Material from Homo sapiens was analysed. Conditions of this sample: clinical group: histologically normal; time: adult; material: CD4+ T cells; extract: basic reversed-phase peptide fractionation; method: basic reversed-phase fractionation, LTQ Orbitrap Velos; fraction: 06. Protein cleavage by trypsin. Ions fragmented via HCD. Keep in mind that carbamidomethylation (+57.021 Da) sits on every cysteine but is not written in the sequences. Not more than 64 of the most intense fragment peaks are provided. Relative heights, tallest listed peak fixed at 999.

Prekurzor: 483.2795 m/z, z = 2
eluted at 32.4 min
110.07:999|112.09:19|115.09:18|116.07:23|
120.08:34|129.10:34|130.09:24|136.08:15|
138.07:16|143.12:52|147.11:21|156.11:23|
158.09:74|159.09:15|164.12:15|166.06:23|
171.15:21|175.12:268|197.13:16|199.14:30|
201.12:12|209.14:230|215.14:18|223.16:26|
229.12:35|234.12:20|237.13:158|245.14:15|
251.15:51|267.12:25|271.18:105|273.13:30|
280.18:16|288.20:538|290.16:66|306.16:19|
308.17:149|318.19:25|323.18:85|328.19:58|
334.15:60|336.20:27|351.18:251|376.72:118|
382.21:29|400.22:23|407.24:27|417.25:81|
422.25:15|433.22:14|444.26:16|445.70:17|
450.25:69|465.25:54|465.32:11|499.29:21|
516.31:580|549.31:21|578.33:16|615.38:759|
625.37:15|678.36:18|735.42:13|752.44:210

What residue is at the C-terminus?
R = arginine.

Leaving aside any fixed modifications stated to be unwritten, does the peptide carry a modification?
The answer is yes: carbamylation on the N-terminus.

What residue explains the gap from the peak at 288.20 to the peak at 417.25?
With a residue mass of 129.04, glutamate (E) matches the gap of 129.05.

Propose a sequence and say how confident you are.
[+43.0058]-GLHVVEIR
Chance of being right: 0.99

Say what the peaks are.
110.07 immonium H; 112.09 immonium R-NH3; 158.09 y1-NH3; 171.15 int VV-CO; 175.12 y1; 199.14 int VV; 201.12 int VE-CO; 209.14 int HV-CO; 223.16 int LH-CO; 229.12 int VE; 237.13 int HV; 251.15 int LH; 271.18 y2-NH3; 288.20 y2; 323.18 a3; 328.19 int VVE; 336.20 int HVV; 351.18 b3; 376.72 y6^2; 400.22 y3-NH3; 417.25 y3; 422.25 a4; 450.25 b4; 465.25 int HVVE; 499.29 y4-NH3; 516.31 y4; 549.31 b5; 615.38 y5; 678.36 b6; 735.42 y6-NH3; 752.44 y6

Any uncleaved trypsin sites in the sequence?
No missed cleavages.

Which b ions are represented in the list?
b3, b4, b5 and b6.